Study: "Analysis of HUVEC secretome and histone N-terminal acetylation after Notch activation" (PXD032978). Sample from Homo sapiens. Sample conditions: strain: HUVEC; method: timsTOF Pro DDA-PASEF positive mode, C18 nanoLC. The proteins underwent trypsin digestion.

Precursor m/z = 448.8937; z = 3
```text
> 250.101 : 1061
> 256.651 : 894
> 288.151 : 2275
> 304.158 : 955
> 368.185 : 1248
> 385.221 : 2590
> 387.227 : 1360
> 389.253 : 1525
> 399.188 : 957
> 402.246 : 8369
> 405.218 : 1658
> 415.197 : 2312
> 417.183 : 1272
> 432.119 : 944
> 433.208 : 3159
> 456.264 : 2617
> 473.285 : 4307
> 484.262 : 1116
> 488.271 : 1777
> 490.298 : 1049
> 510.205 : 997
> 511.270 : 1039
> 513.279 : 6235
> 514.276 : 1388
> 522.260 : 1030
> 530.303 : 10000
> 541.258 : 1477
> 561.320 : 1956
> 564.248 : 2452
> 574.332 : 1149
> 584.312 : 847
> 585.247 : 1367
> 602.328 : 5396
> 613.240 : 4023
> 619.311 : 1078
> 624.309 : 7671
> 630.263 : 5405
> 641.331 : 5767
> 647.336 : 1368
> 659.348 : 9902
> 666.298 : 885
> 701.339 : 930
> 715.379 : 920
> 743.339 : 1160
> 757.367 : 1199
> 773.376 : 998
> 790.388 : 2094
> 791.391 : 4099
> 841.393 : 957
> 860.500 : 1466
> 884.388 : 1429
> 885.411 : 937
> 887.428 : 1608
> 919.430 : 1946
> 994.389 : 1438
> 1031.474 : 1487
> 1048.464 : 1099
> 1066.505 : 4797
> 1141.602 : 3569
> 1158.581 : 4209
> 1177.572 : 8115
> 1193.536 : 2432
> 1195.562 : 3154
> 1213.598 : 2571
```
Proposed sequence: WGRDDIENIAR
Probability correct: 90%
Lower-ranked matches: none found
Formula: C57H89N19O19
Precursor mass error: +0.8 ppm
Intensity explained: 18%
Bonds covered: 4 of 10
Source protein: SWI/SNF-related matrix-associated actin-dependent regulator of chromatin subfamily A member 5 (SMARCA5, O60264)
Position in protein: 860-870
Precursor neutral mass: 1343.659 Da
Stretches of unproven order: G2-D5, N8-R11
Fragment annotation: 456.26 = y4-NH3, 473.29 = y4, 541.26 = b9-H2O++, 584.31 = y5-H2O, 602.33 = y5, 613.24 = b5-NH3, 630.26 = b5, 743.34 = b6, 1158.58 = y10